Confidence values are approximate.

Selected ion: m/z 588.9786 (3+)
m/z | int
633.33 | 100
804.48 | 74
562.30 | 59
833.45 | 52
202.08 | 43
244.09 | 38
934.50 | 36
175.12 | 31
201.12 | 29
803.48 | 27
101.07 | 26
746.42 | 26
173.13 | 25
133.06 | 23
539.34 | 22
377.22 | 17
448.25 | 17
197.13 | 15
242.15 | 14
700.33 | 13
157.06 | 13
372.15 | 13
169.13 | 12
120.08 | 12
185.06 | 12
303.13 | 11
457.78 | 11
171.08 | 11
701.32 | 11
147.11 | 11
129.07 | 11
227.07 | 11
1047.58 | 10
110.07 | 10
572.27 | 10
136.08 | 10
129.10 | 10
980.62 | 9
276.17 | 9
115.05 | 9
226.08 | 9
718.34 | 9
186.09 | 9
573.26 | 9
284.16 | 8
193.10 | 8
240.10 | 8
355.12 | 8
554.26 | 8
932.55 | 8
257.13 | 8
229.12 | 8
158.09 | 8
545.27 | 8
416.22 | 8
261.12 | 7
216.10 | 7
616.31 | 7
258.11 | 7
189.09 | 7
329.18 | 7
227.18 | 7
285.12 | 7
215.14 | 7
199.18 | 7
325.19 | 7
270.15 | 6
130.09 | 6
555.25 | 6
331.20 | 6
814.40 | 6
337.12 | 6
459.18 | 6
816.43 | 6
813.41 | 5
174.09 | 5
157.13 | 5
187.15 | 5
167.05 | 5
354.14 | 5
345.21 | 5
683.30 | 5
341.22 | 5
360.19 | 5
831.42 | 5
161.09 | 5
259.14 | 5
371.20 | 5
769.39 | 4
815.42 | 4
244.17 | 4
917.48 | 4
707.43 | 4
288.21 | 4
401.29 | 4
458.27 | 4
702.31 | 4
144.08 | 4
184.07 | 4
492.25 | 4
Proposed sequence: SNTSSLQITSIANATTR (0.99)
PTMs: none | Molecular formula: C71H125N23O29 | Intensity explained: 59% | From protein: Hydroxyacyl-coenzyme A dehydrogenase, mitochondrial (HADH, Q16836) | Organism: Homo sapiens | Measured neutral mass: 1763.914 Da
Marked peaks: 101.07 = imm. Q, 158.09 = y1-NH3+, 161.09 = internal-TS-CO, 171.08 = internal-TS-H2O, 173.13 = internal-SL-CO, 174.09 = a2+, 175.12 = y1+, 184.07 = b2-H2O+, 185.06 = b2-NH3+, 186.09 = internal-AN, 187.15 = internal-IT-CO, 189.09 = internal-TS, 197.13 = internal-IT-H2O, 201.12 = internal-SL, 202.08 = b2+, 215.14 = internal-IT, 216.10 = internal-NT, 242.15 = internal-LQ, 257.13 = internal-ANA, 259.14 = y2-NH3+, 276.17 = y2+, 285.12 = b3-H2O+, 303.13 = b3+, 329.18 = internal-SLQ, 360.19 = y3-NH3+, 372.15 = b4-H2O+, 377.22 = y3+, 416.22 = internal-SSLQ, 448.25 = y4+, 459.18 = b5-H2O+, 545.27 = y5-NH3+, 562.30 = y5+, 572.27 = b6-H2O+, 573.26 = b6-NH3+, 616.31 = y6-NH3+, 633.33 = y6+, 700.33 = b7-H2O+, 701.32 = b7-NH3+, 718.34 = b7+, 746.42 = y7+, 813.41 = b8-H2O+, 814.40 = b8-NH3+, 816.43 = y8-NH3+, 831.42 = b8+, 833.45 = y8+, 917.48 = y9-NH3+, 934.50 = y9+, 1047.58 = y10+

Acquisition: Organism(s): Homo sapiens. Experimental condition: method: Q Exactive, LC-MS/MS. Precursors were fragmented using HCD.